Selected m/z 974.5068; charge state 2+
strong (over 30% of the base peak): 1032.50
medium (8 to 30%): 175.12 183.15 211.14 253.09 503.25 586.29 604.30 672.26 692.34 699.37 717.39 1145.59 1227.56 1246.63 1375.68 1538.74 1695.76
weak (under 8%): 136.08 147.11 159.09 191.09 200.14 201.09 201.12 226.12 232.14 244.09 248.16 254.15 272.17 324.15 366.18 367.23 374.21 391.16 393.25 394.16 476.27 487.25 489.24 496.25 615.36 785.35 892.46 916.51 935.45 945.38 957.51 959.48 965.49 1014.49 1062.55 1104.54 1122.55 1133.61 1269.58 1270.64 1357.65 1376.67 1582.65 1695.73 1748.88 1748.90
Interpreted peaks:
m/z 136.08: imm. Y
m/z 147.11: y1
m/z 159.09: imm. W
m/z 183.15: int(PI-CO)
m/z 200.14: b2
m/z 211.14: int(PI)
m/z 248.16: y2
m/z 374.21: int(PIY)
m/z 393.25: b4-NH3
m/z 394.16: int(YET)
m/z 476.27: y4
m/z 503.25: int(PIYE)
m/z 604.30: int(PIYET)
m/z 672.26: int(PGWSED)
m/z 692.34: y6
m/z 717.39: int(PIYETL)
m/z 916.51: b8
m/z 935.45: y8
m/z 1014.49: y9-H2O
m/z 1032.50: y9
m/z 1145.59: y10
m/z 1246.63: y11
m/z 1357.65: y12-H2O
m/z 1375.68: y12
m/z 1538.74: y13
m/z 1748.88: y15
Interpretation: AKPIYETLPGWSEDITK (0.99)
Mods: none
Formula: C90H138N20O28
Precursor mass error: +0.1 ppm
Backbone bonds with an ion: 11 of 16
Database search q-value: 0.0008
Precursor neutral mass: 1946.999 Da
Peptide ends: one end was not made by the enzyme
Residues whose order the peaks leave open: A1-K2, P3-I4, G10-W11, S12-E13, D14-I15

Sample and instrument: This one is from Streptomyces rimosus subsp. rimosus. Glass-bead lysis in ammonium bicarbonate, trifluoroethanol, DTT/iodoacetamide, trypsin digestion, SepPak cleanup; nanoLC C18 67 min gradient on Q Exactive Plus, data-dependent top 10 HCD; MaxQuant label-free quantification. Recorded for this sample: material: cells. Enzyme: trypsin. Fragments with a clear isotope pattern were recalculated as singly charged ions.